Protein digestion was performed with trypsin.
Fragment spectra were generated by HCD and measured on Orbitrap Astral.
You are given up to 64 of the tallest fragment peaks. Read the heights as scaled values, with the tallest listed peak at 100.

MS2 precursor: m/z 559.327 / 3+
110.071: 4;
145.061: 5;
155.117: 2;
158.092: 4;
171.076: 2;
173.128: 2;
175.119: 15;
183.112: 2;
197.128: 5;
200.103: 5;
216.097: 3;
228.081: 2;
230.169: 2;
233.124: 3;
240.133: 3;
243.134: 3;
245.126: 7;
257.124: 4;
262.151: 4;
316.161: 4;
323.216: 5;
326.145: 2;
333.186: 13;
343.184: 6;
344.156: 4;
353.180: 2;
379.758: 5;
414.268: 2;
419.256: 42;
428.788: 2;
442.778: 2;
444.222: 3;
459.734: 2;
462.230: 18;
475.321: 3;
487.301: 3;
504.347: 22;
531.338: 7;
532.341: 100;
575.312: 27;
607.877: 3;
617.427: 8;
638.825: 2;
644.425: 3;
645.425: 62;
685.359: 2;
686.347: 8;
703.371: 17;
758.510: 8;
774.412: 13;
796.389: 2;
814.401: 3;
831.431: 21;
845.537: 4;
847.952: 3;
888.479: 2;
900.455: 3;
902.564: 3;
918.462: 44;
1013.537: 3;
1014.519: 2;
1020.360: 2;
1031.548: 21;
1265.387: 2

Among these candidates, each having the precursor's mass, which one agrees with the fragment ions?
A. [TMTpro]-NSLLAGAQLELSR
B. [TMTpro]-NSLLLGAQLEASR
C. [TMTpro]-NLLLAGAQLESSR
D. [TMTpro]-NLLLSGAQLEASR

[TMTpro]-NLLLSGAQLEASR, candidate D.

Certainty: 0.99
Labelled peaks: 145.061 [int. SG], 158.092 [y1-NH3], 175.119 [y1], 200.103 [int. AQ], 216.097 [int. SGA], 243.134 [int. LE], 245.126 [y2-NH3], 257.124 [int. GAQ], 262.151 [y2], 316.161 [y3-NH3], 333.186 [y3], 343.184 [y6-H2O^2+], 344.156 [int. SGAQ], 419.256 [b1], 444.222 [y4-H2O], 459.734 [y9^2+], 462.230 [y4], 504.347 [a2], 532.341 [b2], 575.312 [y5], 617.427 [a3], 645.425 [b3], 685.359 [y6-H2O], 686.347 [y6-NH3], 703.371 [y6], 758.510 [b4], 774.412 [y7], 814.401 [y8-NH3], 831.431 [y8], 845.537 [b5], 900.455 [y9-H2O], 902.564 [b6], 918.462 [y9], 1013.537 [y10-H2O], 1014.519 [y10-NH3], 1031.548 [y10]